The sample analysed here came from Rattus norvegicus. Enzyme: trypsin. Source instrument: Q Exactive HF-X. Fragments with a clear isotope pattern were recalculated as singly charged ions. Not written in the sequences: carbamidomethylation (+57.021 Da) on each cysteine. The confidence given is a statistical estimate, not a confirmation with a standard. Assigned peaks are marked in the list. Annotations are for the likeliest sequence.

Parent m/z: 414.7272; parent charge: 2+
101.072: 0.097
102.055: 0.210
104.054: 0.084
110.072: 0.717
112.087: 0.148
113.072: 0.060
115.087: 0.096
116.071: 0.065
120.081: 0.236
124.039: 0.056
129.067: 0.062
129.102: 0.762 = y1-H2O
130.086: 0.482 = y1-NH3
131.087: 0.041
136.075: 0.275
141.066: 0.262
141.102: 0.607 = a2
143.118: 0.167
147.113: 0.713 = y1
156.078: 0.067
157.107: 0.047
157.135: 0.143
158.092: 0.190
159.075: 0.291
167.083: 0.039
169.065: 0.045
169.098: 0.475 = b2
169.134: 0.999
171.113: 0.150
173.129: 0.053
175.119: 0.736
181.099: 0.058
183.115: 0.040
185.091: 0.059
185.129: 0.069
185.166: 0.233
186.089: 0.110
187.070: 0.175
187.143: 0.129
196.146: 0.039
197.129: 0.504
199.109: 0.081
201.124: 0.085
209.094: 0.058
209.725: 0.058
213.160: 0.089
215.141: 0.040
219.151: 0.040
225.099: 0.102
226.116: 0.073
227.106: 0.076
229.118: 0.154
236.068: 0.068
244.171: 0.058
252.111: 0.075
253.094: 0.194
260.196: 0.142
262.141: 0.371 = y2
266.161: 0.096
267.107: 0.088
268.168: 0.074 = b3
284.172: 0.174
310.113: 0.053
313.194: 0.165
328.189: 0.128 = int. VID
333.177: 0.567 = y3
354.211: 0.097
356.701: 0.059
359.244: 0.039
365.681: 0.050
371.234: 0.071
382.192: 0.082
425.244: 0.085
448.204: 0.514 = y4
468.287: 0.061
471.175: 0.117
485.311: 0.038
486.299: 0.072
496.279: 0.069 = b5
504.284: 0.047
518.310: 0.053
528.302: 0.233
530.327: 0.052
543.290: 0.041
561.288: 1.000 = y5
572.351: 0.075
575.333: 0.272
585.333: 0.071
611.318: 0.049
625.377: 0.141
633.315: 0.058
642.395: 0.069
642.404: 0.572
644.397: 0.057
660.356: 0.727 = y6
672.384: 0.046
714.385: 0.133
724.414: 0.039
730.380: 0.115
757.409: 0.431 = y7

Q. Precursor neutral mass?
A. Take the m/z, subtract 1.00728, multiply what remains by 2, and you get 827.440 Da.

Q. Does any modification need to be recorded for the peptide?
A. No, nothing to report.

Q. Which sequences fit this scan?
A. APVIDADK
Conf.: high